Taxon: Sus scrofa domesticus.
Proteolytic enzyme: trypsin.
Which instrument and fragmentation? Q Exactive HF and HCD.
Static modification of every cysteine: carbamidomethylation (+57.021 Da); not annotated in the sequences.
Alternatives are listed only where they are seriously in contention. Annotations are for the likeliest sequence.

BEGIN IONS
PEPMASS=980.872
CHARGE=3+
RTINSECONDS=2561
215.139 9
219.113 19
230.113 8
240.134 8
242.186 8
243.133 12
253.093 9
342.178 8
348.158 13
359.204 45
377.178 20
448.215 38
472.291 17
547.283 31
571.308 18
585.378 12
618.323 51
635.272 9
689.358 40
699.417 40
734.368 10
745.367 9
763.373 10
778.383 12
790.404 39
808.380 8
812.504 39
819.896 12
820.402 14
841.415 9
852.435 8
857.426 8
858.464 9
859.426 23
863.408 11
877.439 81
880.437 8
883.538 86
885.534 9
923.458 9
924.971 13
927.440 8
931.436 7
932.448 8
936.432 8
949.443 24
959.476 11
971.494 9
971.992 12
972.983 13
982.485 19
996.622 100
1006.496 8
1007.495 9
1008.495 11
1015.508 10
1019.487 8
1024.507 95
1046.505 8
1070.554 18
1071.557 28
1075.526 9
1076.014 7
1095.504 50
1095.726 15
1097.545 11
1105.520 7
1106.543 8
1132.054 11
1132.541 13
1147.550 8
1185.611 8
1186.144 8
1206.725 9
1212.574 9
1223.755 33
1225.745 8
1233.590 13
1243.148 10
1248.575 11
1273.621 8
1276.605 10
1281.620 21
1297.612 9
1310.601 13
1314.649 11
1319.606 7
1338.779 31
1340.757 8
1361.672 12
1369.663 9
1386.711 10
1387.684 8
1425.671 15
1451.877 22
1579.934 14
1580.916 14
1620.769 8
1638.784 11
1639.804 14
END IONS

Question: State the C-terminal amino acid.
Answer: Arginine (R)

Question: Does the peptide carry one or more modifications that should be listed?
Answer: No modification to report.

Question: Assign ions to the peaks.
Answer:
- 359.204: y3+
- 472.291: y4+
- 585.378: y5+
- 699.417: y6+
- 812.504: y7+
- 883.538: y8+
- 996.622: y9+
- 1223.755: y11+
- 1338.779: y12+
- 1451.877: y13+
- 1579.934: y14+
- 1243.148: y21++
- 571.308: b5+
- 734.368: b6+
- 863.408: b7+
- 1105.520: b9+
- 1233.590: b10+
- 1361.672: b11+
- 745.367: b12++
- 859.426: b14++
- 923.458: b15++
- 972.983: b16++
- 342.178: y3-NH3+
- 1206.725: y11-NH3+

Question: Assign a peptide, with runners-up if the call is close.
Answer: VDLKDYENQQKQLDQVIAINLLPSR (90%)

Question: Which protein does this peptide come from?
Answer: Fibrinogen alpha chain (A0A8D1JIP8), residues 193 to 217 (other genes whose proteins hold it: 16).

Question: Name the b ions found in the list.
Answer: b5, b6, b7, b9, b10, b11, b12, b14, b15 and b16.

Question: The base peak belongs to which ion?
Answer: The annotation at m/z 996.622 is y9+, which stands for the last 9 residues (IAINLLPSR), charge 1+.